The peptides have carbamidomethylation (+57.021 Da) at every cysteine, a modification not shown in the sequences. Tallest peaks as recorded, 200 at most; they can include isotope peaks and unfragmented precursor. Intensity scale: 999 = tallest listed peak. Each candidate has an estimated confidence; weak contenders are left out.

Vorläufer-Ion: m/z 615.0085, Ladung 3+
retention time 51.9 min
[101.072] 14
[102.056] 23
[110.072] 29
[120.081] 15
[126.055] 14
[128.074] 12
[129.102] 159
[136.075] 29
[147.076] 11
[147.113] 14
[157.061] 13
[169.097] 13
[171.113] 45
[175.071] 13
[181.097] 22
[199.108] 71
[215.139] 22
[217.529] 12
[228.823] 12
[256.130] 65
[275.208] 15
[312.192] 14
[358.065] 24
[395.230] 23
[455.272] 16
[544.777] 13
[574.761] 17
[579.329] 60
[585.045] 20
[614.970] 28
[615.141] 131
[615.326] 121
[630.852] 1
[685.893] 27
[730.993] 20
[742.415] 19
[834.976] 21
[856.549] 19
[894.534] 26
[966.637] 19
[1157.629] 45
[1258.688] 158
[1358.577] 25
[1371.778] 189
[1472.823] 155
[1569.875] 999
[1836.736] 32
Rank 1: SSVPTITPECRQVLKK
Certainty: high, 99%
Mods: only the fixed ones | Chemical formula: C79H139N23O25S | Mass error: +0.2 ppm | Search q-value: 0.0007 | Protein match: Secretogranin-1 (Chgb, P16014) | Protein positions: 48-63
Peak identities: [(101.072, "imm. Q"), (102.056, "imm. E"), (129.102, "y1-H2O"), (147.076, "a2"), (147.113, "y1"), (157.061, "b2-H2O"), (171.113, "int(PT-CO)"), (175.071, "b2"), (181.097, "int(PT-H2O)"), (199.108, "int(PT)"), (215.139, "int(TI)"), (256.130, "b3-H2O"), (275.208, "y2"), (312.192, "int(PTI)"), (579.329, "y9²⁺"), (834.976, "y14²⁺"), (1258.688, "y10"), (1371.778, "y11"), (1472.823, "y12"), (1569.875, "y13")]

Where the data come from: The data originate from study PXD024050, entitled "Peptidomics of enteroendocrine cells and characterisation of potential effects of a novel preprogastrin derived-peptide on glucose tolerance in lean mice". The specimen is from Mus musculus. Peptidomics of mouse enteroendocrine cells (FACS-purified NeuroD1/YFP-positive cells), gastrointestinal tissue and primary intestinal culture supernatants to identify novel gut-derived peptides. Designs include regional comparison along the gut, basal versus forskolin/IBMX/glucose-stimulated secretion, and lean versus high fat diet-fed mice. Selected candidate peptides were then tested in vivo for effects on glucose tolerance. No protease was used to prepare these peptides. The instrument was Q Exactive.